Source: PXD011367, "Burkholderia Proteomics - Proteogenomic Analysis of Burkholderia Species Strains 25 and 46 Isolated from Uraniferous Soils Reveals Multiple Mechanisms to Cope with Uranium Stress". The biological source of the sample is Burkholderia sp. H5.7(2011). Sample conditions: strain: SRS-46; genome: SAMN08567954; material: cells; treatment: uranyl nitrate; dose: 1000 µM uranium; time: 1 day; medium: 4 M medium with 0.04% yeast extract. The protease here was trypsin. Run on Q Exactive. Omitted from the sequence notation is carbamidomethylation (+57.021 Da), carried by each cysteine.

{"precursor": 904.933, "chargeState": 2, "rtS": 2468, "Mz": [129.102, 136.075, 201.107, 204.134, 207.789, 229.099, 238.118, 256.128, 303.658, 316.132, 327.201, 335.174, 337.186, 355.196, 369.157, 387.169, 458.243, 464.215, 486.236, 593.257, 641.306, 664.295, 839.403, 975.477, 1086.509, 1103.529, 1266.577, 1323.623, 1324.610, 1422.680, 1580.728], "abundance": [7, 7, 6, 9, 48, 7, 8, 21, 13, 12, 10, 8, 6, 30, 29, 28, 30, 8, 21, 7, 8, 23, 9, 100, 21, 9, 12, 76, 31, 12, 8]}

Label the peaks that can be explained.
204.134 (y2 +GK), 335.174 (y3 +M), 464.215 (y4 +E), 593.257 (y5 +E), 664.295 (y6 +A), 975.477 (y9 +PTL), 1103.529 (y10 +Q), 1323.623 (y12 +GY), 1422.680 (y13 +V), 839.403 (y16++ +PSA), 229.099 (b2 +MP), 316.132 (b3 +S), 387.169 (b4 +A), 486.236 (b5 +V), 129.102 (y1-H2O), 1086.509 (y10-NH3), 369.157 (b4-H2O), 201.107 (a2), 458.243 (a5), 238.118 (internal-PSA-H2O), 256.128 (internal-PSA), 355.196 (internal-PSAV), 136.075 (immonium Y)

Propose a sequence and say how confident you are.
MPSAVGYQPTLAEEMGK 99%

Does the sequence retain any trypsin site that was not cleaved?
Zero missed sites.

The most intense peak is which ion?
The ion observed at m/z 975.477 is y9. It represents the last 9 residues (PTLAEEMGK), charge 1+.

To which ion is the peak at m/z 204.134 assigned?
The m/z 204.134 peak is y2, meaning the last 2 residues (GK), charge 1+.